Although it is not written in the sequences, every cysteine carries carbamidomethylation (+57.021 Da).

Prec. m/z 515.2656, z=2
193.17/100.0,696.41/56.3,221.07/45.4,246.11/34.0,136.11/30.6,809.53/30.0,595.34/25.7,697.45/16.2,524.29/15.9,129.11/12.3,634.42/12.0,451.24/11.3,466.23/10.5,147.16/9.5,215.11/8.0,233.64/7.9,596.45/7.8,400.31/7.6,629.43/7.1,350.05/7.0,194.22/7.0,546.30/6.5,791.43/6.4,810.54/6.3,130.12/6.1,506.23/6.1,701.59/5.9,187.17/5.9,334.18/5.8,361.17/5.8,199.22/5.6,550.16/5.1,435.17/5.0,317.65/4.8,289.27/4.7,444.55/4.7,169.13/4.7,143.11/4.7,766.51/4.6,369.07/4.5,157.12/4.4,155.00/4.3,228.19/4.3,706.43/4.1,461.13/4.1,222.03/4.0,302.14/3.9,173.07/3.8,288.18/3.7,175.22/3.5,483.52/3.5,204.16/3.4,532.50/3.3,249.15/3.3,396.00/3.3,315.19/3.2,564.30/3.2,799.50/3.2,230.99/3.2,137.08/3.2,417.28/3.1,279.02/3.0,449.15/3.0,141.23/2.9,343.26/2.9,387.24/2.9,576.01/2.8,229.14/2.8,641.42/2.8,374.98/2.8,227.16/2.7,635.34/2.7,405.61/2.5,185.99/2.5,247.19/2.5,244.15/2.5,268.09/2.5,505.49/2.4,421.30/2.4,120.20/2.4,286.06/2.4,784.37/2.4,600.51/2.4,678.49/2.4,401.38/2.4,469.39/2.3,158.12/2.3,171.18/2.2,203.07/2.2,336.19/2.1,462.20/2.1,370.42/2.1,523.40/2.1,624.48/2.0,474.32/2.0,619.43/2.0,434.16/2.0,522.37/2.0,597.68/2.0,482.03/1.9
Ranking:
1. GYLTAYDVK	confident, 99%
Formula: C48H72N10O15
Calculated mass: 1028.5179 Da
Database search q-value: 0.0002
Precursor neutral mass: 1028.517 Da
Order taken from the database: G1-Y2
Ion assignments:
147.16: y1
246.11: y2
361.17: y3
524.29: y4
595.34: y5
696.41: y6
809.53: y7
221.07: b2
334.18: b3
435.17: b4
784.37: b7
129.11: y1-H2O
228.19: y2-H2O
343.26: y3-H2O
791.43: y7-H2O
203.07: b2-H2O
417.28: b4-H2O
193.17: a2
136.11: Y immonium
596.45: y5 iso1
697.45: y6 iso1
810.54: y7 iso1

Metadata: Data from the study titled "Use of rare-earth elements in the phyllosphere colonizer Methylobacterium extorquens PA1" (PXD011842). The sample material stems from Methylorubrum extorquens PA1. Conditions of this sample: strain: PA1; material: bacterial cells. Peptides were produced with trypsin as the protease. Precursors were fragmented using HCD; instrument: Orbitrap Fusion. The fragment scans are low resolution (about ±0.5 m/z).